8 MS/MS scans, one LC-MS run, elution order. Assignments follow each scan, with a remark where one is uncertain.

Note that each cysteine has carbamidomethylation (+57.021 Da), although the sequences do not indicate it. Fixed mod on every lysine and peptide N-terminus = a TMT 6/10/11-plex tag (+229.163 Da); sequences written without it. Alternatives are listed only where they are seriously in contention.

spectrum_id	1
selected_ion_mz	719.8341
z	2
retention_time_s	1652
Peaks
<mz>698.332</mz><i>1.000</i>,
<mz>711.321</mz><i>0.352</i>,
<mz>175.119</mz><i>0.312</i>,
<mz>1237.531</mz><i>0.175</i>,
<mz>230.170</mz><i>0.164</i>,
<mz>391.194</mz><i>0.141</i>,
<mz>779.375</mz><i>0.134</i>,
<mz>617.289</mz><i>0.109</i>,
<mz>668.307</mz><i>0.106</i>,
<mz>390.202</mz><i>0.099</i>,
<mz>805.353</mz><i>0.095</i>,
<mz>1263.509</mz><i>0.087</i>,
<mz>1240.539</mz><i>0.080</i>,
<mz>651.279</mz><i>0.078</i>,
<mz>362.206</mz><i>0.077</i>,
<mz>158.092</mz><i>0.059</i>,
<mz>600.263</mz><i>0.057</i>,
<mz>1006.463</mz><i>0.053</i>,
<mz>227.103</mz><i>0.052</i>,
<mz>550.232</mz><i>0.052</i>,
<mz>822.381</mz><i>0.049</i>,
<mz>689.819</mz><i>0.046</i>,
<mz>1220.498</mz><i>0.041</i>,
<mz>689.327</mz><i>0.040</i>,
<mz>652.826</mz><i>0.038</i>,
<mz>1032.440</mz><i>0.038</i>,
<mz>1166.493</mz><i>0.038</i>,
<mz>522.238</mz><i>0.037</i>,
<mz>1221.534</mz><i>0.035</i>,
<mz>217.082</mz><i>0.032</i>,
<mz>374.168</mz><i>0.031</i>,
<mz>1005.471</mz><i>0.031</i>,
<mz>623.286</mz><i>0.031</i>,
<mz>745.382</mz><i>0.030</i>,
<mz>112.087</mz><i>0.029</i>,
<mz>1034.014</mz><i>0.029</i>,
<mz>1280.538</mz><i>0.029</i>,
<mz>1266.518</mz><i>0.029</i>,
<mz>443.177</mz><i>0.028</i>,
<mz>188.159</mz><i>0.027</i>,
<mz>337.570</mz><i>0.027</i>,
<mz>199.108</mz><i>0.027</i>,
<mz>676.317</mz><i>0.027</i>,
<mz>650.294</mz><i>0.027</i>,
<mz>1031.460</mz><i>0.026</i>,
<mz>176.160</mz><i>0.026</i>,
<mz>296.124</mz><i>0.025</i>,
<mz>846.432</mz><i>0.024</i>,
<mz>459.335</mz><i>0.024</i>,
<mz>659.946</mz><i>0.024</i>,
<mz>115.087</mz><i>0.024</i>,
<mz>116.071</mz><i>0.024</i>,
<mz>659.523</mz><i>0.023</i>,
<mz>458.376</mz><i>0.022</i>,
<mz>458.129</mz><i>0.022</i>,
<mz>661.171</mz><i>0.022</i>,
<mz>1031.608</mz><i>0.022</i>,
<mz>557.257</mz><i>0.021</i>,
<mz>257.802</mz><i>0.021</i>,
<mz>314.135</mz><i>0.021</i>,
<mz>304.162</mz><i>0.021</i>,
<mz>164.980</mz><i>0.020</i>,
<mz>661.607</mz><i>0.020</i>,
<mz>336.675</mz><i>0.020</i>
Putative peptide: unassigned

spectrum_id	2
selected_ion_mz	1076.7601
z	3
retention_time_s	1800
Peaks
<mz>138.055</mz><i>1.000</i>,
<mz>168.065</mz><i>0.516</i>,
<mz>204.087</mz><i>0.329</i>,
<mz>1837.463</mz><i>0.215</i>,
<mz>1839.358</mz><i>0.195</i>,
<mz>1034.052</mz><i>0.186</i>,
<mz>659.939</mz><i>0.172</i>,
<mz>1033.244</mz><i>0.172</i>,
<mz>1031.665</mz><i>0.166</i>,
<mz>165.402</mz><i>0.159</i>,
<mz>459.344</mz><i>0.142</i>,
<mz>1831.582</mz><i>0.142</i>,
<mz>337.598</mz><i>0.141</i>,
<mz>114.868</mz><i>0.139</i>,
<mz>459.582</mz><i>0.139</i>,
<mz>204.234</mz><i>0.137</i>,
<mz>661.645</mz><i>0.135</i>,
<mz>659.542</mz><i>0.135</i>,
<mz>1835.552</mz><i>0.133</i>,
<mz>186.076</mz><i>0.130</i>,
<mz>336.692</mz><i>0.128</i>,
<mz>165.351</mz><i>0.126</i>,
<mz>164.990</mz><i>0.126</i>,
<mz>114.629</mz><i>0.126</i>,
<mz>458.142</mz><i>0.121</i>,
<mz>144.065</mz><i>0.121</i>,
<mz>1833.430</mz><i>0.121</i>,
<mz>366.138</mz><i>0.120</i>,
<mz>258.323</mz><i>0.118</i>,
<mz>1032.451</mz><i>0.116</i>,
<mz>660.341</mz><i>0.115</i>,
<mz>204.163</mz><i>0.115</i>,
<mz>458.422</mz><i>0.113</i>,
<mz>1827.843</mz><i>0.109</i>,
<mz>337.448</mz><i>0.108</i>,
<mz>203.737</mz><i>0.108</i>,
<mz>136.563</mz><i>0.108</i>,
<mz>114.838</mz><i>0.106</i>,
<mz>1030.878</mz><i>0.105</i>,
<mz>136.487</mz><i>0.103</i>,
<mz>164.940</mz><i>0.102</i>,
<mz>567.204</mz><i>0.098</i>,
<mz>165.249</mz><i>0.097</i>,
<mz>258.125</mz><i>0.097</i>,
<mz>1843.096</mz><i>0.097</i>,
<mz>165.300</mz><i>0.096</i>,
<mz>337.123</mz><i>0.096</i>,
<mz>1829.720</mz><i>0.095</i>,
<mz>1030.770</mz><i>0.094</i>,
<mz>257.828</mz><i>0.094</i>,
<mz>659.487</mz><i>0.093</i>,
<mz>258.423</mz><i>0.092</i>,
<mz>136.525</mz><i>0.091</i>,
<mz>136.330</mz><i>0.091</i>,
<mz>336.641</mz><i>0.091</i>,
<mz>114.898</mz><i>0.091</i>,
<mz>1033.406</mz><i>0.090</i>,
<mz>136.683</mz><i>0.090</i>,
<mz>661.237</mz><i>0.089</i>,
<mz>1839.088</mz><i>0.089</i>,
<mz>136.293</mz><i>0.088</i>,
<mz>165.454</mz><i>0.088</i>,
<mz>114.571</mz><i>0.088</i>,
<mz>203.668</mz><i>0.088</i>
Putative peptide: not identified

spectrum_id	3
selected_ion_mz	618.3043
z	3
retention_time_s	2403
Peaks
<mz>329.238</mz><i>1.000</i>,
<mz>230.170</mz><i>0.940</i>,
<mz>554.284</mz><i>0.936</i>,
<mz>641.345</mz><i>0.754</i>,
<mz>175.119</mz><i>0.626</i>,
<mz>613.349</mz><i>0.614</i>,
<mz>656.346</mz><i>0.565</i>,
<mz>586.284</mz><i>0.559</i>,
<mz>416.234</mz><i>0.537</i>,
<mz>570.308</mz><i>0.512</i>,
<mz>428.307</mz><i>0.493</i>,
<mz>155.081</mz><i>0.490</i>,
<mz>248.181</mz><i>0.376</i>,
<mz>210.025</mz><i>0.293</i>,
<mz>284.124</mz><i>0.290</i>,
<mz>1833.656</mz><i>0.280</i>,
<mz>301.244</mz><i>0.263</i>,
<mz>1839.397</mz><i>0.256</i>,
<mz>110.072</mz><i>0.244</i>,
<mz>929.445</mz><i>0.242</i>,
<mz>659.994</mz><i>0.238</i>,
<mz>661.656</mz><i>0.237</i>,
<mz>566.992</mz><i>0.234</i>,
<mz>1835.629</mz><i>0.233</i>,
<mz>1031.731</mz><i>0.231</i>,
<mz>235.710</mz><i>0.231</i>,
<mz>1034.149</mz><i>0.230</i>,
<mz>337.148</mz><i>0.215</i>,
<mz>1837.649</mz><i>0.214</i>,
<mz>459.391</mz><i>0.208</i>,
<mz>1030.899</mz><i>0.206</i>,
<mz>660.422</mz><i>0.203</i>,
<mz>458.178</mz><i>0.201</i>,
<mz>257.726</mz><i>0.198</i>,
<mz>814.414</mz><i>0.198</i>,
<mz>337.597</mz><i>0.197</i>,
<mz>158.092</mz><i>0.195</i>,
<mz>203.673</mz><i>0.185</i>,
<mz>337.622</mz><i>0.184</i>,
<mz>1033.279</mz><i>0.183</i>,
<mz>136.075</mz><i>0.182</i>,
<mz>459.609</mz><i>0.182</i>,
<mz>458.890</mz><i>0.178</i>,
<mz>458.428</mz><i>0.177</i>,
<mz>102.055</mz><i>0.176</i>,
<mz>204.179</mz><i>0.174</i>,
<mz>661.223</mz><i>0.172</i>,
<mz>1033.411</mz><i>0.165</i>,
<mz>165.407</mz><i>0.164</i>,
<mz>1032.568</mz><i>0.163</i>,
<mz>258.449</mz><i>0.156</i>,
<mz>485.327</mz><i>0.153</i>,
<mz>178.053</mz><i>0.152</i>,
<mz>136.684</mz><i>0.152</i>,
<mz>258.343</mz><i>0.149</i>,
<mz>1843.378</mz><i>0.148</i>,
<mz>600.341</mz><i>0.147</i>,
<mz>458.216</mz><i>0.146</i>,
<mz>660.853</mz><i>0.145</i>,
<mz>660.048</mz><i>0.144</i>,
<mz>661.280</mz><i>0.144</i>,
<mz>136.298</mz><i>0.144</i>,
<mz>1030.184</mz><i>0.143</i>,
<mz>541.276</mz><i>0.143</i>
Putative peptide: no peptide assigned

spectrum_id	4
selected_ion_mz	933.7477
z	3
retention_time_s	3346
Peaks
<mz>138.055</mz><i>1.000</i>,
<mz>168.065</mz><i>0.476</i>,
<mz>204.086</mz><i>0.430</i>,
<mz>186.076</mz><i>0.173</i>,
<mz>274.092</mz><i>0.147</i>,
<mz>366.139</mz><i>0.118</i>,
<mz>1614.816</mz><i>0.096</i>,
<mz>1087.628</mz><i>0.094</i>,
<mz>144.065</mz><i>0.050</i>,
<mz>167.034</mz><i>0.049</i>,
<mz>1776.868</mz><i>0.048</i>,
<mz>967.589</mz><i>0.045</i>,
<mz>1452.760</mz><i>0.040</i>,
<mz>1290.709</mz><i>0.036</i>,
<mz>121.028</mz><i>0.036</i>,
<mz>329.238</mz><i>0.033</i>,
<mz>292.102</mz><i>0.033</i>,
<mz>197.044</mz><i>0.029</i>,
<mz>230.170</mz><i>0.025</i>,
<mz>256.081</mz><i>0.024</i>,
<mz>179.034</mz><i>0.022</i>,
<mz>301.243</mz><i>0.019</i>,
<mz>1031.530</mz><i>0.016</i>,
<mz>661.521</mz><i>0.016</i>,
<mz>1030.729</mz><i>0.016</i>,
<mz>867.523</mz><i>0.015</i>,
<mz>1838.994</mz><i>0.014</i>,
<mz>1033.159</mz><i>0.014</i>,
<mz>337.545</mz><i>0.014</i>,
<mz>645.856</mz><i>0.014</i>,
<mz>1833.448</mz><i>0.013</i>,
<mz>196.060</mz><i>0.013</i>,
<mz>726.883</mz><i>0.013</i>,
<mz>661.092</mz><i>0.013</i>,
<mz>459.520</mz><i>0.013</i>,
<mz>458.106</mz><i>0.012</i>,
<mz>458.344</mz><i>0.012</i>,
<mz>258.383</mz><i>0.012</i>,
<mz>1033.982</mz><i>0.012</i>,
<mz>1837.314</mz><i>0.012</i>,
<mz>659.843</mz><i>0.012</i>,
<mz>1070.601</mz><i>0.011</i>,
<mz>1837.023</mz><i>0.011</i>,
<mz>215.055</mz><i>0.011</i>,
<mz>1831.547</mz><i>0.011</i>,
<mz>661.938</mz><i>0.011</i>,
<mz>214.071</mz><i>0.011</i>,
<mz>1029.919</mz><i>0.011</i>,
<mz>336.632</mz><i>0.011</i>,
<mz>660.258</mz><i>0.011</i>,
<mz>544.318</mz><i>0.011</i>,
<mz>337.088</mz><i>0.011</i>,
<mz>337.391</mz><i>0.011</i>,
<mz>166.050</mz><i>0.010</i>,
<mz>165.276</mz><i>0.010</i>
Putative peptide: none found

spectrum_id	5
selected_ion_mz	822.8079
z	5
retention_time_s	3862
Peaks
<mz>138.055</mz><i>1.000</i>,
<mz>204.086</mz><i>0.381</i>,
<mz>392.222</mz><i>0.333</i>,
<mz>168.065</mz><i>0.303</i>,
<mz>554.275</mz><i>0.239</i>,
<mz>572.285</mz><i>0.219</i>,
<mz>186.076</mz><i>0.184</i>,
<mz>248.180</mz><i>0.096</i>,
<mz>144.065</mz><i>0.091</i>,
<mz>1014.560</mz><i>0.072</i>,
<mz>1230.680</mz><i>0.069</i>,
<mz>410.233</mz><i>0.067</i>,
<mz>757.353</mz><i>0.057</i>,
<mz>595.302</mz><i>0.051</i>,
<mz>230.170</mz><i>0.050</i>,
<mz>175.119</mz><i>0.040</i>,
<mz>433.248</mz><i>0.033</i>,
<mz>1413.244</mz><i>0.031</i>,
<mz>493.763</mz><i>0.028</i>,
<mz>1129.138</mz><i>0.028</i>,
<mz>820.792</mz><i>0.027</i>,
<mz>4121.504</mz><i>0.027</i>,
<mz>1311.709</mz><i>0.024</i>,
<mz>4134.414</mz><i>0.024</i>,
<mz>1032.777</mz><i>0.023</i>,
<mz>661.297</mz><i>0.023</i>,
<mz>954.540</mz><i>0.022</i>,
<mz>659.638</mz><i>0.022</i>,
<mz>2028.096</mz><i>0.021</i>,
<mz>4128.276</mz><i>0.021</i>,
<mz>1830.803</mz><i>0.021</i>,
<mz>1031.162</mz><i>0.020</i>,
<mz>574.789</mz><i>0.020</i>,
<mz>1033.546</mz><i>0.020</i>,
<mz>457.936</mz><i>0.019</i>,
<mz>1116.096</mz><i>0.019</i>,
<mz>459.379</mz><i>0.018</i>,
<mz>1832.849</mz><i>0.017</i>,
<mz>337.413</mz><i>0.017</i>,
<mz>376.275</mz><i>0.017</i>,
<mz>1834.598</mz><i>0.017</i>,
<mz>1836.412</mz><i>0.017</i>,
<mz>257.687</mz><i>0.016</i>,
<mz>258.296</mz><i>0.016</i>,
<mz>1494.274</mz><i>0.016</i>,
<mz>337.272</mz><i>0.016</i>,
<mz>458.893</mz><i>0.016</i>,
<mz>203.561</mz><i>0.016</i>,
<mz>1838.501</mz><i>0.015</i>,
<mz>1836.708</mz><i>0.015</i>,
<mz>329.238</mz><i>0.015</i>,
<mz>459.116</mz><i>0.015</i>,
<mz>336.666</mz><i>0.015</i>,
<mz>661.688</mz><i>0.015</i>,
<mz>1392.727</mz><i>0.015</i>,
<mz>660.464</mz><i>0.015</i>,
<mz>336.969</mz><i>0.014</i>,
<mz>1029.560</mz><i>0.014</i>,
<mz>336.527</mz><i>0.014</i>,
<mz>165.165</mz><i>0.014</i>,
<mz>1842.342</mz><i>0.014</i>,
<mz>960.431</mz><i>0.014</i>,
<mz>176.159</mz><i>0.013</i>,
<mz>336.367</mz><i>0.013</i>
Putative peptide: no peptide assigned

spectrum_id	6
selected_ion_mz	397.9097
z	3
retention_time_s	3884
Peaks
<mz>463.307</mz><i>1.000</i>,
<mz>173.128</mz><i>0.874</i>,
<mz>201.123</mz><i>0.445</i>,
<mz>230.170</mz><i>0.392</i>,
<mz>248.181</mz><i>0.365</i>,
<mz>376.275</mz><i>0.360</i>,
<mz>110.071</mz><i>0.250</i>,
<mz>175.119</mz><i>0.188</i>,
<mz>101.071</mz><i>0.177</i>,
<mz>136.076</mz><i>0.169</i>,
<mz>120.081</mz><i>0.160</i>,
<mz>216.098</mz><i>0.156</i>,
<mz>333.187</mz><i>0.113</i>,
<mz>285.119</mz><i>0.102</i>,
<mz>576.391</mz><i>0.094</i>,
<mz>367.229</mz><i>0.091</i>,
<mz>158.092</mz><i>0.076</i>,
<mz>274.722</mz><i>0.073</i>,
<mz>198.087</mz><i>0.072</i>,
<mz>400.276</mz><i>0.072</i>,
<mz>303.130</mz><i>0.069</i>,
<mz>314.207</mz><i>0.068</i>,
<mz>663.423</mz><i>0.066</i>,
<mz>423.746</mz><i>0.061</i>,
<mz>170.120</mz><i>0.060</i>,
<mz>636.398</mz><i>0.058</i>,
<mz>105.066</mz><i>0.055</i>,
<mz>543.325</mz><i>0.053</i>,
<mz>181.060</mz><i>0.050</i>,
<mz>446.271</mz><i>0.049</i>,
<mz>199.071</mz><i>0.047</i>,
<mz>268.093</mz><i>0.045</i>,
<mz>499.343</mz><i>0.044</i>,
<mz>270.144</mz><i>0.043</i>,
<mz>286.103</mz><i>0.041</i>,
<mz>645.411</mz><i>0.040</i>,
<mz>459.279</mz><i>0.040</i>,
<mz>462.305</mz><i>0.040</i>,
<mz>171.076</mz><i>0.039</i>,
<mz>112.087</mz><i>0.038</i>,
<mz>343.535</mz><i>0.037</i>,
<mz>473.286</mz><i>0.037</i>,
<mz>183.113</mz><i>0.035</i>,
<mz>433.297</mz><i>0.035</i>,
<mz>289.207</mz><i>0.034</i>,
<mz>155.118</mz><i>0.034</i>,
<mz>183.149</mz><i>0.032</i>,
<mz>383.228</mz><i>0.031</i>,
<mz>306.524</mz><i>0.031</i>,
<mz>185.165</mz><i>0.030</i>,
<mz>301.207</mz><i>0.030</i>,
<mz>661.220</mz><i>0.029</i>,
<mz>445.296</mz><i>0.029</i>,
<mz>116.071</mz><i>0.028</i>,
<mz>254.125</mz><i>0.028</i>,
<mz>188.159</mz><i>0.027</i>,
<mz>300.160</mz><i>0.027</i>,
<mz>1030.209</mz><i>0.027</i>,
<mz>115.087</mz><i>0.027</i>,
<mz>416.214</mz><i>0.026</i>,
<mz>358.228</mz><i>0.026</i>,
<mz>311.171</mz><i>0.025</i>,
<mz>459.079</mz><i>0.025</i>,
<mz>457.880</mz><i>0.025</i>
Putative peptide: no peptide assigned

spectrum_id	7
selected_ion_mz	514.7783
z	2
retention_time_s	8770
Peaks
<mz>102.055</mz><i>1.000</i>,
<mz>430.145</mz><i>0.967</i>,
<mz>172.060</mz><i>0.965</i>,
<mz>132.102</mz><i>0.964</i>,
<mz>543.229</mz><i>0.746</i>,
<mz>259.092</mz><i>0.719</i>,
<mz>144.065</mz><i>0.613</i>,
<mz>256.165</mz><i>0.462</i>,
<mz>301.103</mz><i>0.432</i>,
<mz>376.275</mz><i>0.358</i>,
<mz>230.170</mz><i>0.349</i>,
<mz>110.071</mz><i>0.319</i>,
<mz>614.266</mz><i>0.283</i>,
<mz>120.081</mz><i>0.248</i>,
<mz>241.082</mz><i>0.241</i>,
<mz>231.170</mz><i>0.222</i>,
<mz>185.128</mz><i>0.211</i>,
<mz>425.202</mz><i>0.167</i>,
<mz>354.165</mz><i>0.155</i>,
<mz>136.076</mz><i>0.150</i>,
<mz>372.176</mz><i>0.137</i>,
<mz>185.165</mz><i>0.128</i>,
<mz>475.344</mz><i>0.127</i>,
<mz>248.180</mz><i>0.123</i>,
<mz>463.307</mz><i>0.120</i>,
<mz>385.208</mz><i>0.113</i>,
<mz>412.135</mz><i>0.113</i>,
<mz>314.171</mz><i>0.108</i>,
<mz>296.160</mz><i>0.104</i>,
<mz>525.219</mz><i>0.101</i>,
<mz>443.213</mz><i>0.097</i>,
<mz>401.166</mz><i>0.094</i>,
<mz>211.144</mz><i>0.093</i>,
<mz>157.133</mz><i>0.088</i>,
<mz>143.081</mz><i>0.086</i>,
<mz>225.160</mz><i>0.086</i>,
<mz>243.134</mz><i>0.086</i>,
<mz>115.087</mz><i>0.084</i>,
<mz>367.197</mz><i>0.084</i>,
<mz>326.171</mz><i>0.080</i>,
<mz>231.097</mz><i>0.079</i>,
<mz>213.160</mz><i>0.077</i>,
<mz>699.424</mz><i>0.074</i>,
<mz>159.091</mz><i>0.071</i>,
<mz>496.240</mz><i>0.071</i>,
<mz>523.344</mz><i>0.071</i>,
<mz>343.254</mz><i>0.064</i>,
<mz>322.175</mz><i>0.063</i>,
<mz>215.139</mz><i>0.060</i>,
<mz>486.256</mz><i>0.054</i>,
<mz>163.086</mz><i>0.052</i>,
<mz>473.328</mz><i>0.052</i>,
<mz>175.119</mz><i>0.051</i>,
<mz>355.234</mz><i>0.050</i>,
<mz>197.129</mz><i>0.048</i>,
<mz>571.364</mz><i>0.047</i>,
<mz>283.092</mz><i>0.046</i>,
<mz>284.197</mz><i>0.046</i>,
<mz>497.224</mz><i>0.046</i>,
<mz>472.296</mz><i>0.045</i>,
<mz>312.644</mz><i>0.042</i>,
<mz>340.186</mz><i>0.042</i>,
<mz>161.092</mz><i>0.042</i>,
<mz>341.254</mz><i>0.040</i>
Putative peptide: no reliable match

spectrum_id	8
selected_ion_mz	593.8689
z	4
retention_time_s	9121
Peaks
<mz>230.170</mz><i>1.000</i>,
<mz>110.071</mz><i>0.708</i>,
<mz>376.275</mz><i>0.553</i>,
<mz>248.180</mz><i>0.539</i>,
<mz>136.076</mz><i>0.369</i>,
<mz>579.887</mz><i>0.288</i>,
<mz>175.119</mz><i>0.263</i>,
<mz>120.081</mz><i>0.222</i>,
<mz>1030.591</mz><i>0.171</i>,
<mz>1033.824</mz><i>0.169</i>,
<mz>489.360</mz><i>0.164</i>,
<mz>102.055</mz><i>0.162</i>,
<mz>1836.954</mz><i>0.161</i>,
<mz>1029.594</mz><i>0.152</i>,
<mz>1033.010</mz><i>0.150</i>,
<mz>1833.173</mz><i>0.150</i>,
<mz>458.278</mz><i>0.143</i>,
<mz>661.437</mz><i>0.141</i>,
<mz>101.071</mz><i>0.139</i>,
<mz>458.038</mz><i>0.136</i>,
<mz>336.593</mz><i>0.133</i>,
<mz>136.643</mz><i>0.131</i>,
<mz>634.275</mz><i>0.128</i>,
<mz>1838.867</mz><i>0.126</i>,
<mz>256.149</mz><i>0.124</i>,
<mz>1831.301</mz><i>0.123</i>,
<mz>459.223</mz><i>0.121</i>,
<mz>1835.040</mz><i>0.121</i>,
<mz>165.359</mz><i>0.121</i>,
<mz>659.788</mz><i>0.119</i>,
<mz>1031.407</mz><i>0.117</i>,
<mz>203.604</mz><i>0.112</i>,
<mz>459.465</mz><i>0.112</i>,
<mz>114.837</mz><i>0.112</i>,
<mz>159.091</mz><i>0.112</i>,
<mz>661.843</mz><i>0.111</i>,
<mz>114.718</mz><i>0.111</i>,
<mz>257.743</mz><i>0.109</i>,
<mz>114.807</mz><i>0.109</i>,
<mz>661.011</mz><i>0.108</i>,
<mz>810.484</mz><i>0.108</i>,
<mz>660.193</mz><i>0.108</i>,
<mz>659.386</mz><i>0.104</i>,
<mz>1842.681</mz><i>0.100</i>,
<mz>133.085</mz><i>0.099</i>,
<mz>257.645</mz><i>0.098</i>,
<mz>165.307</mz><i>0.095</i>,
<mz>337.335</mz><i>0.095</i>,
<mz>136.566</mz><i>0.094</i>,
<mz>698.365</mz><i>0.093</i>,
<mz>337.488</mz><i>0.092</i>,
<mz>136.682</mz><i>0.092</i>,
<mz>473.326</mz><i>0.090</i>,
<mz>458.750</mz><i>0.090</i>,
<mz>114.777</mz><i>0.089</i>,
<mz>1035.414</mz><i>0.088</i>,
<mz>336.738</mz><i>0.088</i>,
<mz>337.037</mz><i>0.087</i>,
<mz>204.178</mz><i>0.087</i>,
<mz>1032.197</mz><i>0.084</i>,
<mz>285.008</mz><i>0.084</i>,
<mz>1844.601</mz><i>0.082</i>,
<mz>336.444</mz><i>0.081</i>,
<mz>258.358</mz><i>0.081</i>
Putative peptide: unidentified

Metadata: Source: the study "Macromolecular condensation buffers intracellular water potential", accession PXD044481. Sample source (organism): Mus musculus. The sample: material: primary lung fibroblasts; tmt channels: control, hypoosmotic, hyperosmotic, low temperature, high temperature (duplicates) mixed in one run. Proteolysis was carried out with trypsin. Recorded with HCD fragmentation (instrument: Q Exactive).